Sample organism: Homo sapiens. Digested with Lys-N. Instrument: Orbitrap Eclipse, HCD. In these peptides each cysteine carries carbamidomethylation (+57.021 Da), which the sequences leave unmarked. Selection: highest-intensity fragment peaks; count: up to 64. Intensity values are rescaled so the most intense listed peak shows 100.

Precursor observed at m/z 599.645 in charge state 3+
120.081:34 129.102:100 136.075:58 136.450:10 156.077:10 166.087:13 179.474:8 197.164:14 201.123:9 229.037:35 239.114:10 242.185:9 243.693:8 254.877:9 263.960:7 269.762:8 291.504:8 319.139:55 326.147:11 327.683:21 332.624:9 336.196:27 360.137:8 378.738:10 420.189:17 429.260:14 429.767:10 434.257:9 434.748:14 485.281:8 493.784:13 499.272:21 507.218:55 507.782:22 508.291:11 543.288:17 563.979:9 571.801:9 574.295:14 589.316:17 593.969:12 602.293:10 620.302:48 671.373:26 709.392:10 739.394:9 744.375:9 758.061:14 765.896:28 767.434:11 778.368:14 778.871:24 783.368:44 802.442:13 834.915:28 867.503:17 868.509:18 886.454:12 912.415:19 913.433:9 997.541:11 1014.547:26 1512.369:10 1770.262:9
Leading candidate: KLSRADLTEYLSTHY (confident)
Mods: none
Formula: C80H125N21O26
Theoretical neutral mass: 1795.9105 Da
From protein: Cytochrome b-c1 complex subunit 1, mitochondrial (UQCRC1, P31930)
Protein's organism: Homo sapiens
Measured neutral mass: 1795.913 Da
Order not fixed by the main ion series: S3-D6, L7-T8, H14-Y15
Fragment annotation: 319.139 [y2]; 420.189 [y3]; 507.218 [y4]; 620.302 [y5]; 783.368 [y6]; 912.415 [y7]; 778.368 [y13(2+)]; 834.915 [y14(2+)]; 242.185 [b2]; 671.373 [b6]; 336.196 [b6(2+)]; 1014.547 [b9]; 507.782 [b9(2+)]; 589.316 [b10(2+)]; 602.293 [y5-H2O]; 327.683 [b6-NH3(2+)]; 767.434 [b7-NH3]; 867.503 [b8-H2O]; 434.257 [b8-H2O(2+)]; 434.748 [b8-NH3(2+)]; 997.541 [b9-NH3]; 499.272 [b9-NH3(2+)]; 593.969 [p-NH3(3+)]; 201.123 [internal-LS]; 239.114 [internal-TH]; 326.147 [internal-STH]; 136.075 [Imm-Y]; 778.871 [y13(2+) iso1]; 868.509 [b8-H2O iso1]